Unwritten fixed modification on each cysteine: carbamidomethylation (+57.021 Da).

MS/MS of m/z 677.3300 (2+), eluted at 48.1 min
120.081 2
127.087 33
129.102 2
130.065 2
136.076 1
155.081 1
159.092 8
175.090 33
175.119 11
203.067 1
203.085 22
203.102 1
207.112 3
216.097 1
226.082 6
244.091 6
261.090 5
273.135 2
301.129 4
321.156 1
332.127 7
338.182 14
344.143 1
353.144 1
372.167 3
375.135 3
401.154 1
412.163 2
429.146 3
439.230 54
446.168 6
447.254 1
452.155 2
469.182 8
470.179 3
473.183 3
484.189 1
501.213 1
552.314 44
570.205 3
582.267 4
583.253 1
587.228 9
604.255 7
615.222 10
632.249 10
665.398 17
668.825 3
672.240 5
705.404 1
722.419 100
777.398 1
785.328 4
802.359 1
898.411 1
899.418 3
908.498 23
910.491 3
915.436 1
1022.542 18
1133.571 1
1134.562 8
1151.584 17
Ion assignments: 175.119 y1; 338.182 y2; 439.230 y3; 552.314 y4; 665.398 y5; 722.419 y6; 908.498 y7; 1022.542 y8; 1151.584 y9; 203.085 b2; 332.127 b3; 446.168 b4; 632.249 b5; 802.359 b7; 915.436 b8; 321.156 y2-NH3; 1133.571 y9-H2O; 1134.562 y9-NH3; 429.146 b4-NH3; 615.222 b5-NH3; 672.240 b6-NH3; 785.328 b7-NH3; 898.411 b8-NH3; 175.090 a2; 604.255 a5; 668.825 parent-NH3^2; 216.097 int(EN-CO); 226.082 int(EN-H2O); 244.091 int(EN); 261.090 int(ME); 273.135 int(NW-CO); 301.129 int(NW); 375.135 int(MEN); 136.076 Imm-Y; 159.092 Imm-W
Hits: {"AMENWGLITYR": 0.90}
Modified residues: none
Chemical formula: C61H92N16O17S
Error: -6.8 ppm

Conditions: Sample: Homo sapiens. Fragmentation type: HCD.